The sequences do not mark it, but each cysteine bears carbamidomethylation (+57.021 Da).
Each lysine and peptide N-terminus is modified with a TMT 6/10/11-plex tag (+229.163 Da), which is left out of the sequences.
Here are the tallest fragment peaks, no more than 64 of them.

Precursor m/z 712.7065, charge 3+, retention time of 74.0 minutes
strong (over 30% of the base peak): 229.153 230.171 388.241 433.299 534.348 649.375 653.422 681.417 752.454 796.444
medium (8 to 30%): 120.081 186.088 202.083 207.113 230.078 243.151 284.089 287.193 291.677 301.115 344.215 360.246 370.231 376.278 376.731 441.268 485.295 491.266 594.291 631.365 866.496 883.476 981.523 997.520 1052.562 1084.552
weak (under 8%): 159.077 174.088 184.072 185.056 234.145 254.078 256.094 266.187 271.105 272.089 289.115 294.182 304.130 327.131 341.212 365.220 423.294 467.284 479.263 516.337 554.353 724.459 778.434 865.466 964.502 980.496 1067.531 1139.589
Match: GTPPVANDASNSFDTGK
Conf.: 99%
Chemical formula: C86[13C]8H148N22[15N]2O32 | Bonds covered: 15 of 16 | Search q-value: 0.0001 | Source protein: Prokaryotic membrane lipoprotein lipid attachment site profile (Dhaf_2969, B8FYR9) | Residues: 298-314 | Protein's organism: Desulfitobacterium hafniense | Order taken from the database: P4-V5
Matched peaks: [(388.241, "b2"), (681.417, "b5"), (534.348, "y3"), (649.375, "y4"), (433.299, "y2"), (752.454, "b6"), (653.422, "a5"), (230.171, "cleaved tag"), (796.444, "y5"), (301.115, "int(AND)"), (981.523, "b8"), (376.278, "y1"), (883.476, "y6"), (360.246, "a2"), (230.078, "int(ND)"), (202.083, "int(SN)"), (631.365, "y4-18"), (594.291, "int(PPVAND)"), (186.088, "int(AN)"), (1084.552, "y8"), (997.520, "y7"), (120.081, "F immonium"), (485.295, "b3"), (866.496, "b7"), (1052.562, "b9"), (370.231, "b2-18"), (287.193, "b1"), (724.459, "a6"), (1067.531, "y8-17"), (980.496, "y7-17"), (365.220, "int(PPVA)"), (271.105, "int(SNS-18)"), (467.284, "b3-18"), (289.115, "int(SNS)"), (159.077, "int(AS)"), (865.466, "y6-18"), (294.182, "int(PPV)"), (184.072, "int(SN-18)"), (778.434, "y5-18"), (1139.589, "b10"), (516.337, "y3-18"), (964.502, "b8-17"), (479.263, "int(PPVAN)"), (174.088, "int(SN-28)")]

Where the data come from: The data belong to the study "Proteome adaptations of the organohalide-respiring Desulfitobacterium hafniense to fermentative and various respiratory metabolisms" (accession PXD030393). The sample was taken from Desulfitobacterium hafniense DCB-2. Recorded for this sample: strain: DCB-2; material: cells; extract: OFF-Gel peptide fraction; fraction: 01. Protein cleavage by trypsin. Setup: Orbitrap Fusion Lumos, HCD.